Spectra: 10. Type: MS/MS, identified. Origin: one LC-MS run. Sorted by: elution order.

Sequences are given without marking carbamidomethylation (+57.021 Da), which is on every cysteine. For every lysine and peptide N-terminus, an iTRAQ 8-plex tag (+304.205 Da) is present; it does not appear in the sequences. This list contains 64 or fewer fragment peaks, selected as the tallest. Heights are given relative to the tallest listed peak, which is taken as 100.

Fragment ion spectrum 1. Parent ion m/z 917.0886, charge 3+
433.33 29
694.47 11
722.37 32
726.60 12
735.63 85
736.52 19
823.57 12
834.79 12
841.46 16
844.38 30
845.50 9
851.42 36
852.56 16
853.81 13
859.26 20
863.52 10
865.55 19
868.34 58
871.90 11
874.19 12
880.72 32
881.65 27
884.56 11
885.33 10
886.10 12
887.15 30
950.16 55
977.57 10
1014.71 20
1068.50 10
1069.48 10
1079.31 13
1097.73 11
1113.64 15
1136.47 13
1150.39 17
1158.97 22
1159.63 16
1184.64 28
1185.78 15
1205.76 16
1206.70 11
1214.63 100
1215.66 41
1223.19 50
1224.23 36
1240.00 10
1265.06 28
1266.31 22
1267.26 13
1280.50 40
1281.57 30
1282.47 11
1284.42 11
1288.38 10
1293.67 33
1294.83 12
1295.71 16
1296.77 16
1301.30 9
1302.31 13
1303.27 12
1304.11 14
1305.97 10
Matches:
#1 QCEEGCPDRESGEGCSKR: 99%
Formula: C93[13C]14H177N35[15N]2O41S3 | Precursor mass error: -1.3 ppm | Bond coverage: 10 of 17 | Precursor neutral mass: 2748.244 Da
Explained peaks:
y3: 694.47
y7: 1097.73
y8: 1184.64
y10++: 735.63
y12++: 841.46
y14++: 950.16
y15++: 1014.71
y16++: 1079.31
y17++: 1158.97
b1: 433.33
b3: 722.37
b4: 851.42
b6: 1068.50
b8: 1280.50
b17++: 1288.38
b4 isotope: 852.56
y8 isotope: 1185.78
b8 isotope: 1281.57

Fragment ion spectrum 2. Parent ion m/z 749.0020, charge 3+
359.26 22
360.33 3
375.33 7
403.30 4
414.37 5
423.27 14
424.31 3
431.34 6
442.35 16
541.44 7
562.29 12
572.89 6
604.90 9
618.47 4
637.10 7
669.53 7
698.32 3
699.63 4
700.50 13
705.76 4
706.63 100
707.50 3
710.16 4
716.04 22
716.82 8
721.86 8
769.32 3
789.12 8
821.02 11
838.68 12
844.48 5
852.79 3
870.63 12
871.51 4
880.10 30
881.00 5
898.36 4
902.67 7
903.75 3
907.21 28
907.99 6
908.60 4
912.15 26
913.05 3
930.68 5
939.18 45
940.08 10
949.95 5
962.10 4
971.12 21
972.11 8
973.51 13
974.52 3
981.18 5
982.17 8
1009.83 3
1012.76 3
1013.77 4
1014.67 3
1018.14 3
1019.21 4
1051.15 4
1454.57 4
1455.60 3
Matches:
#1 HVSSEEAM[Oxidation]RECADM[Oxidation]TR: 90%
Formula: C80[13C]7H145N28[15N]O34S3 | Precursor mass error: -1.5 ppm | Bond coverage: 7 of 15 | Precursor neutral mass: 2243.984 Da
Explained peaks:
y3: 423.27
y6: 769.32
y7: 898.36
y10++: 637.10
y15++: 902.67
b1: 442.35
b2: 541.44
b5: 844.48
b6: 973.51
b13++: 912.15
a1: 414.37
y3 isotope: 424.31
b6 isotope: 974.52

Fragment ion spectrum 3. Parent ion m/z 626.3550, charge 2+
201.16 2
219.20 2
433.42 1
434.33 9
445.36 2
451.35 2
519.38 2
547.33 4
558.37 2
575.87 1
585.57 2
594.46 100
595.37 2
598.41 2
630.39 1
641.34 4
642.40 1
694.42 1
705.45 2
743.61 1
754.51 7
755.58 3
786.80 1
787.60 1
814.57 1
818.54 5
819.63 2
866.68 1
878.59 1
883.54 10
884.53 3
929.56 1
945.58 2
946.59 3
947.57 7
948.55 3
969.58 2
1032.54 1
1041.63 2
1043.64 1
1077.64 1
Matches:
#1 EIM[Oxidation]IAAQR: 90%
Formula: C46[13C]7H94N15[15N]O16S | Precursor mass error: -0.4 ppm | Bond coverage: 5 of 7 | Precursor neutral mass: 1250.695 Da
Explained peaks:
y4: 445.36
y7: 818.54
b1: 434.33
b2: 547.33
b5: 878.59
b7: 1077.64
y7 isotope: 819.63

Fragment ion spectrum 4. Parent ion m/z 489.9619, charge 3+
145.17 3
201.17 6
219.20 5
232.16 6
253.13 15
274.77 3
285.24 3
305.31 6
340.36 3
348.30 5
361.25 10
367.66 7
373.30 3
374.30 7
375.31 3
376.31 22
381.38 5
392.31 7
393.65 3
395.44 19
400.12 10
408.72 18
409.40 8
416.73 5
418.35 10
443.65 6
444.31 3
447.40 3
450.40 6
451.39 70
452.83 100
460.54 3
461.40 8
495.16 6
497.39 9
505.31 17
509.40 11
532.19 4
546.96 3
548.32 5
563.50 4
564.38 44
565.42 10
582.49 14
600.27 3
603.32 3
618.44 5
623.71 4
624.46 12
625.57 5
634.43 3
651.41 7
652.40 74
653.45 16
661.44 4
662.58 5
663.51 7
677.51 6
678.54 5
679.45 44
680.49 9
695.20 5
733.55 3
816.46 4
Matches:
#1 SLFHDIK: 99%
Formula: C54[13C]14H110N16[15N]2O17 | Precursor mass error: -4.6 ppm | Bond coverage: 6 of 6 | Precursor neutral mass: 1466.864 Da
Explained peaks:
y1: 451.39
y2: 564.38
y3: 679.45
y4: 816.46
y4++: 408.72
b1: 392.31
b2: 505.31
b2++: 253.13
b3: 652.40
b4++: 395.44
b5++: 452.83
b6++: 509.40
y3-H2O: 661.44
b3-H2O: 634.43
a3: 624.46
y2 isotope: 565.42
b3 isotope: 653.45
y3 isotope: 680.49

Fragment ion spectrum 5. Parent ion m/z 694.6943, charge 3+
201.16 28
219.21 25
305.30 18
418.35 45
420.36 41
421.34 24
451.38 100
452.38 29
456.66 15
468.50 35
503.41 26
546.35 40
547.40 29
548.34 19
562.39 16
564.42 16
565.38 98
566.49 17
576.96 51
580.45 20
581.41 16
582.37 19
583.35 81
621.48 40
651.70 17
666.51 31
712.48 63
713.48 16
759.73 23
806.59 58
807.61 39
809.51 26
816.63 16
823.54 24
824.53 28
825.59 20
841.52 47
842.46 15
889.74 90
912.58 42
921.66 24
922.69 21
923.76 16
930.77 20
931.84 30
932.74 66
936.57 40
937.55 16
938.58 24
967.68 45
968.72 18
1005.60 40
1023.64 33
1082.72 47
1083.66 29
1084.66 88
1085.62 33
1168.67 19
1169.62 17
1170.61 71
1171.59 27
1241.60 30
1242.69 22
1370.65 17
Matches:
#1 IQFNESFAEM[Oxidation]NK: 99%
Formula: C78[13C]14H144N22[15N]2O28S | Precursor mass error: -4.9 ppm | Bond coverage: 9 of 11 | Precursor neutral mass: 2081.061 Da
Explained peaks:
y1: 451.38
y2: 565.38
y3: 712.48
y4: 841.52
y5: 912.58
b1: 418.35
b2: 546.35
b5: 936.57
b6: 1023.64
b7: 1170.61
b8: 1241.60
b8++: 621.48
b9: 1370.65
b11++: 816.63
y4-H2O: 823.54
b6-H2O: 1005.60
b6-H2O++: 503.41
b7-H2O++: 576.96
y1 isotope: 452.38
y2 isotope: 566.49
y3 isotope: 713.48
y4 isotope: 842.46
b5 isotope: 937.55
b7 isotope: 1171.59
b8 isotope: 1242.69

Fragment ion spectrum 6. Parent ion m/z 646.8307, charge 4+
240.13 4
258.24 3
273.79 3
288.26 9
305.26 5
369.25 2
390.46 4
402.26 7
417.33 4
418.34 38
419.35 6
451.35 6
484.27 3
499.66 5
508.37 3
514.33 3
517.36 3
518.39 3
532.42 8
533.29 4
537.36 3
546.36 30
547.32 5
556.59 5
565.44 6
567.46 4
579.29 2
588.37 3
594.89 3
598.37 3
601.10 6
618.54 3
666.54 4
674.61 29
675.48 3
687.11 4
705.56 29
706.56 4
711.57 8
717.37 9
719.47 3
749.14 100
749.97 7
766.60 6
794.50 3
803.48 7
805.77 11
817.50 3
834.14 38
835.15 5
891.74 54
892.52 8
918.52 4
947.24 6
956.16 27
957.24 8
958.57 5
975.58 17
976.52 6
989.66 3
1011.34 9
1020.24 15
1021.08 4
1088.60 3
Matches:
#1 LQQEDGISFEYHRYPELR: 99%
Formula: C109[13C]7H174N31[15N]O35 | Precursor mass error: -3.4 ppm | Bond coverage: 11 of 17 | Precursor neutral mass: 2583.294 Da
Explained peaks:
y2: 288.26
y3: 417.33
y4: 514.33
y10++: 705.56
y11++: 749.14
y12++: 805.77
y13++: 834.14
y14++: 891.74
y15++: 956.16
y16++: 1020.24
b1: 418.34
b2: 546.36
b4: 803.48
b5: 918.52
b6: 975.58
b7: 1088.60
b6-NH3: 958.57
a2: 518.39
y16-H2O+++ or b3: 674.61
y16-H2O++ or y16-NH3++: 1011.34
b1 isotope: 419.35
b2 isotope: 547.32
b6 isotope: 976.52

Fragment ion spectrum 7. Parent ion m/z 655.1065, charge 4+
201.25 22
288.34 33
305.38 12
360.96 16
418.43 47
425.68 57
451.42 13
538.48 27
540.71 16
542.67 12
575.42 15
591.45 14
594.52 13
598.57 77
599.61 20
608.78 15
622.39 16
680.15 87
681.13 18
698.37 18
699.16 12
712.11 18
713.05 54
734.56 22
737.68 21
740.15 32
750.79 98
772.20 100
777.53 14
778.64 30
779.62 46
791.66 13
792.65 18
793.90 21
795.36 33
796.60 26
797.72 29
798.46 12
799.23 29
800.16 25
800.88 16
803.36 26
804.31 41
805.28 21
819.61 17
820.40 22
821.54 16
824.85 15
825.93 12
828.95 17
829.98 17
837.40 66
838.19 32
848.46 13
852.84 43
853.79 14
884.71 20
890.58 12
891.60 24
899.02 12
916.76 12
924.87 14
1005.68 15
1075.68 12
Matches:
#1 LKTEDSLM[Oxidation]PEEEFLRR: 99%
Formula: C100[13C]14H189N29[15N]2O36S | Precursor mass error: -2.8 ppm | Bond coverage: 8 of 15 | Precursor neutral mass: 2616.397 Da
Explained peaks:
y4: 591.45
y5++: 360.96
y8: 1075.68
y8++: 538.48
y11++: 712.11
y14++: 884.71
b1: 418.43
b5++: 598.57
b7++: 698.37
b8++: 772.20
b9++: 820.40
b2++ or y6++: 425.68

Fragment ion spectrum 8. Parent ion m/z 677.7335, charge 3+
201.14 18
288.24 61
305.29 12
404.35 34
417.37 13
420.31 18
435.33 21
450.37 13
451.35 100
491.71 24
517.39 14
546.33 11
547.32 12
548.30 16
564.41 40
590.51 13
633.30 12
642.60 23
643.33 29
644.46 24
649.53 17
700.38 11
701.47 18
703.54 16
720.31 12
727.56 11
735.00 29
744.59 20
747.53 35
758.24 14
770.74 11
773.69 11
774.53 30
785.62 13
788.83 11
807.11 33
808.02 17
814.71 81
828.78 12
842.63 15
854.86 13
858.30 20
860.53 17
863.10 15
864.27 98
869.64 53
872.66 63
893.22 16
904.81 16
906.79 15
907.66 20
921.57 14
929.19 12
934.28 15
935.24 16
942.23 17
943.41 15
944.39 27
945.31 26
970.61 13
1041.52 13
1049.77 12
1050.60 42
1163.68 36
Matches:
#1 VLTEIIASRTPEELR: 99%
Formula: C82[13C]7H155N24[15N]O28 | Precursor mass error: +5.3 ppm | Bond coverage: 10 of 14 | Precursor neutral mass: 2030.179 Da
Explained peaks:
y2: 288.24
y3: 417.37
y4: 546.33
y5: 643.33
y6: 744.59
y13++: 758.24
y14++: 814.71
b1: 404.35
b2: 517.39
b4: 747.53
b5: 860.53
b13++: 872.66
b14++: 929.19
b5-H2O: 842.63
a3: 590.51

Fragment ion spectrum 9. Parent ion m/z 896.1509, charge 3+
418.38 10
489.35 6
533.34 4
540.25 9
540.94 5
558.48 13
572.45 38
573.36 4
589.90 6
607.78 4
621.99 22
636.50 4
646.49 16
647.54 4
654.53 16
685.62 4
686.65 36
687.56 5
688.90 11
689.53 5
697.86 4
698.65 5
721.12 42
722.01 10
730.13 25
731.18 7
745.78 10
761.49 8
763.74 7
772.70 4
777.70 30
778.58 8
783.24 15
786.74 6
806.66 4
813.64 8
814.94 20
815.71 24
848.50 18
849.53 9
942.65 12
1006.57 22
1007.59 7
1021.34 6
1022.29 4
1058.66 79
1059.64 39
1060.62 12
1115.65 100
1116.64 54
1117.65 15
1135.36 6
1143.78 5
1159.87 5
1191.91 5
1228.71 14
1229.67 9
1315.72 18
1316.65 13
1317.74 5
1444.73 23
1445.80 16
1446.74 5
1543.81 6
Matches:
#1 LAM[Oxidation]LQEHVESLGPISDLASTVR: 99%
Formula: C109[13C]7H196N31[15N]O38S | Precursor mass error: -0.2 ppm | Bond coverage: 14 of 21 | Precursor neutral mass: 2685.431 Da
Explained peaks:
y5: 533.34
y6: 646.49
y7: 761.49
y8: 848.50
y10: 1058.66
y11: 1115.65
y11++: 558.48
y12: 1228.71
y13: 1315.72
y14: 1444.73
y15: 1543.81
y15++: 772.70
y21++: 1135.36
b1: 418.38
b2: 489.35
b3: 636.50
b6: 1006.57
b7: 1143.78
b7++: 572.45
b8++: 621.99
b9++: 686.65
b10++: 730.13
b11++: 786.74
b12++: 814.94
b16++: 1021.34
b11-H2O++: 777.70
y6 isotope: 647.54
y8 isotope: 849.53
b6 isotope: 1007.59
y10 isotope: 1059.64
y11 isotope: 1116.64
y12 isotope: 1229.67
y13 isotope: 1316.65
y14 isotope: 1445.80

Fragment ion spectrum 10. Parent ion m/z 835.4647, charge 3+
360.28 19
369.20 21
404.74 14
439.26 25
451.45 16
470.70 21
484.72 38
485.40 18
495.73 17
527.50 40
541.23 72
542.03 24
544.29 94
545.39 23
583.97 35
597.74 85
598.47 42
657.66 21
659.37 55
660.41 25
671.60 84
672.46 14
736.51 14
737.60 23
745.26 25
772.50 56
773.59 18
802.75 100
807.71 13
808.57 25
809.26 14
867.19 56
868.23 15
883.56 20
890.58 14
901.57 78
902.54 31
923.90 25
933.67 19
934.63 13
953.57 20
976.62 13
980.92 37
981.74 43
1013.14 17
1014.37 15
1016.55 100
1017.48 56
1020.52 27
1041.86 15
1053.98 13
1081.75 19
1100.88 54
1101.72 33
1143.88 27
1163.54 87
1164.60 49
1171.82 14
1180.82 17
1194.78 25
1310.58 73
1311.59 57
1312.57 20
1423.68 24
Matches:
#1 KACLIFFDEIDAIGGAR: 99%
Formula: C99[13C]14H182N28[15N]2O31S | Precursor mass error: +0.2 ppm | Bond coverage: 12 of 16 | Precursor neutral mass: 2503.372 Da
Explained peaks:
y4: 360.28
y6: 544.29
y7: 659.37
y8: 772.50
y9: 901.57
y9++: 451.45
y11: 1163.54
y12: 1310.58
y13: 1423.68
b1: 737.60
b1++: 369.20
b2: 808.57
b2++: 404.74
b3++: 484.72
b4: 1081.75
b5: 1194.78
b6++: 671.60
b7++: 745.26
b8++: 802.75
b9++: 867.19
b10++: 923.90
b11++: 980.92
y10 or b12++: 1016.55
y6 isotope: 545.39
y7 isotope: 660.41
y8 isotope: 773.59
y9 isotope: 902.54
y11 isotope: 1164.60
y12 isotope: 1311.59

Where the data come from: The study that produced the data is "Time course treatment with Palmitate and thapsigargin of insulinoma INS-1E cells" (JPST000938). Species sampled: Rattus rattus. Sample conditions: material: INS-1E insulinoma cells; strain: INS-1E. Proteolysis: trypsin. Fragment spectra were generated by CID and measured on LTQ Orbitrap Velos. Expect fragment mass errors of up to 0.5 m/z.